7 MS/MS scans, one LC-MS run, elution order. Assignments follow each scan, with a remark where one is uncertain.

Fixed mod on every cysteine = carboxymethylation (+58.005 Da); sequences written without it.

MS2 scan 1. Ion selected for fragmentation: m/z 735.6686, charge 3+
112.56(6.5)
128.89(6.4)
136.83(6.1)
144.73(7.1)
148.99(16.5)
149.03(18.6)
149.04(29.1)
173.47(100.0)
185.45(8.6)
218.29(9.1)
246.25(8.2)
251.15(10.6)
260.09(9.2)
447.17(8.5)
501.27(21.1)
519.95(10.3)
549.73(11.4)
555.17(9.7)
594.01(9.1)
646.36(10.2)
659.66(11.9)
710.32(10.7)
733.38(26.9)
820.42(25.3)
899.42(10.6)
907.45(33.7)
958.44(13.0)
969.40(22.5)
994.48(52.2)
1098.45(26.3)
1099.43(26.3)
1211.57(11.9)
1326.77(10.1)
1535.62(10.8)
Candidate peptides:
  IHQDSESGDELSSSSTEQIR (90%)
PTMs: none
Source protein: Rho GTPase-activating protein 12 (ARHGAP12, Q8IWW6)
Position in protein: 209-228
Taxon: Homo sapiens
Assigned peaks: 251.15 -> b2, 260.09 -> SGD internal, 549.73 -> b10++, 646.36 -> y5, 710.32 -> b6, 733.38 -> y6, 820.42 -> y7, 907.45 -> y8, 969.40 -> b9, 994.48 -> y9, 1098.45 -> b10

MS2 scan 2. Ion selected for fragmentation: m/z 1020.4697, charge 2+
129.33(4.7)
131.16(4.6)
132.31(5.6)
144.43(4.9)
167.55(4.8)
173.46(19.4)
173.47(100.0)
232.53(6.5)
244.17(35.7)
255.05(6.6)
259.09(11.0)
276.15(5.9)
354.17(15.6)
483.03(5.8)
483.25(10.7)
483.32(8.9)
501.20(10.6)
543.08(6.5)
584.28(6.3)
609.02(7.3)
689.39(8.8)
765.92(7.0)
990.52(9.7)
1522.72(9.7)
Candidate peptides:
  EELM[Oxidation]SSDLEETAGSTSIPK (60%)
Assigned peaks: 244.17 -> y2, 259.09 -> b2, 354.17 -> b3-H2O, 501.20 -> b4-H2O, 689.39 -> y7, 990.52 -> y10

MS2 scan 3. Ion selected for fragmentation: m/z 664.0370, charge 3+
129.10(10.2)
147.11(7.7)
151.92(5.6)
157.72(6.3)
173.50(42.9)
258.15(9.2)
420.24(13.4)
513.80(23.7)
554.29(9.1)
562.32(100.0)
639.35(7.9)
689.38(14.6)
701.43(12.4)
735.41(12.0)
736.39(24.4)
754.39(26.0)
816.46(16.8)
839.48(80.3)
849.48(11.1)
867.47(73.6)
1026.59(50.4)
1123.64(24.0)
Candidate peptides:
  VEGRPGASLPPLDLQALEK (90%)
PTMs: none
Source protein: Pyruvate carboxylase, mitochondrial (PC, P11498)
Position in protein: 974-992
Taxon: Homo sapiens
Assigned peaks: 129.10 -> y1-H2O, 147.11 -> y1, 258.15 -> a3, 513.80 -> y9++, 562.32 -> y10++, 689.38 -> y13-NH3++, 701.43 -> y6, 754.39 -> b8, 816.46 -> y7, 839.48 -> a9, 849.48 -> b17-NH3++, 867.47 -> b9, 1026.59 -> y9, 1123.64 -> y10

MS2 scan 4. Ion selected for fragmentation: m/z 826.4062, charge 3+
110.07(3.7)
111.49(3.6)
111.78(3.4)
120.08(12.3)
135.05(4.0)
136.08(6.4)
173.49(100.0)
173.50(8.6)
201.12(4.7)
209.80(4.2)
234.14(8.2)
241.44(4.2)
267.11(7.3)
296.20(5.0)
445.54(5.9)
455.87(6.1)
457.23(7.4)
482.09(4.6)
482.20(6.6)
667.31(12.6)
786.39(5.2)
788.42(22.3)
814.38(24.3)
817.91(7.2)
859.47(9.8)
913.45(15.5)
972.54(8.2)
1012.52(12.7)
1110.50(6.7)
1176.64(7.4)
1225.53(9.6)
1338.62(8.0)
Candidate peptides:
  HESAEIFVVCQGFLAPDKVDSK (90%)
PTMs: only the fixed ones
Source protein: pre-rRNA 2'-O-ribose RNA methyltransferase FTSJ3 (FTSJ3, Q8IY81)
Position in protein: 188-209
Taxon: Homo sapiens
Assigned peaks: 110.07 -> immonium H, 120.08 -> immonium F, 234.14 -> y2, 267.11 -> b2, 457.23 -> b8++, 667.31 -> b6, 788.42 -> y7, 814.38 -> b7, 859.47 -> y8, 913.45 -> b8, 972.54 -> y9, 1012.52 -> b9, 1176.64 -> y11

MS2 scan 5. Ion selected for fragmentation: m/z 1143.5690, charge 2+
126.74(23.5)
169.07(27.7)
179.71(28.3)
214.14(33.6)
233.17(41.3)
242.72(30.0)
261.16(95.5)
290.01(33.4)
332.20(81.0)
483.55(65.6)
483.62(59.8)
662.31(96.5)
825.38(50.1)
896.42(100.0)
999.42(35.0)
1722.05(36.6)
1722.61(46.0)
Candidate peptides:
  FLAITTDCLQLLAYGNQESK (80%)
  FLAITTDCLQILAYGNQESK (10%)
The sequence fits with Ile and with Leu.
Assigned peaks (first sequence): 233.17 -> a2, 261.16 -> b2, 332.20 -> b3, 662.31 -> y6, 825.38 -> y7, 896.42 -> y8

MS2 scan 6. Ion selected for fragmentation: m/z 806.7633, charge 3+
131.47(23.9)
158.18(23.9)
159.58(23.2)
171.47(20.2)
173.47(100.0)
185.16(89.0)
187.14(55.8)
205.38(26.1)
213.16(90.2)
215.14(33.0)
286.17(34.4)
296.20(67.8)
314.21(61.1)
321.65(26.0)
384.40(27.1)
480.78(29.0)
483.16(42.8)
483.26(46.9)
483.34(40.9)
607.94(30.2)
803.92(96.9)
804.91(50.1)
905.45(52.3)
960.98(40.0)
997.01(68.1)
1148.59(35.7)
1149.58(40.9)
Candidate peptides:
  VLTLAAENPFLTHLICTFQTK (90%)
PTMs: only the fixed ones
Source protein: Protein kinase C delta type (PRKCD, Q05655)
Position in protein: 400-420
Taxon: Homo sapiens
Assigned peaks: 185.16 -> a2, 213.16 -> b2, 286.17 -> TLA internal, 296.20 -> b3-H2O, 314.21 -> b3, 803.92 -> y13++, 960.98 -> y16++, 1148.59 -> y9

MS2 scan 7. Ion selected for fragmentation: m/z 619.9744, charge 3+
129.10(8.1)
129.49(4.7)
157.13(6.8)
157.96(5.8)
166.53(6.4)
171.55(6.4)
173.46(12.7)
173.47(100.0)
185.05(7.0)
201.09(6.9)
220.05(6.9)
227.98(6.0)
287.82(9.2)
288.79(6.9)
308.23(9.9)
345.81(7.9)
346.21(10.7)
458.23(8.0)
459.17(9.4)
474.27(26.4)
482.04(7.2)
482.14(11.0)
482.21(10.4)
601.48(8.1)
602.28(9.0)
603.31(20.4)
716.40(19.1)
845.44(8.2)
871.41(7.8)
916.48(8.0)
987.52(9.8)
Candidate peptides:
  DDIDLDALAAEIEGAGAAK (90%)
PTMs: none
Source protein: Eukaryotic translation initiation factor 5B (EIF5B, O60841)
Position in protein: 15-33
Taxon: Homo sapiens
Assigned peaks: 129.10 -> y1-H2O, 346.21 -> y4, 459.17 -> b4, 474.27 -> y6, 603.31 -> y7, 716.40 -> y8, 845.44 -> y9, 871.41 -> b8, 916.48 -> y10, 987.52 -> y11

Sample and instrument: The sample derives from Homo sapiens. Sample conditions: material: immortalized podocytes, streptavidin pulldown. Protease used: trypsin. The mass spectrometer used for acquisition was Orbitrap Fusion.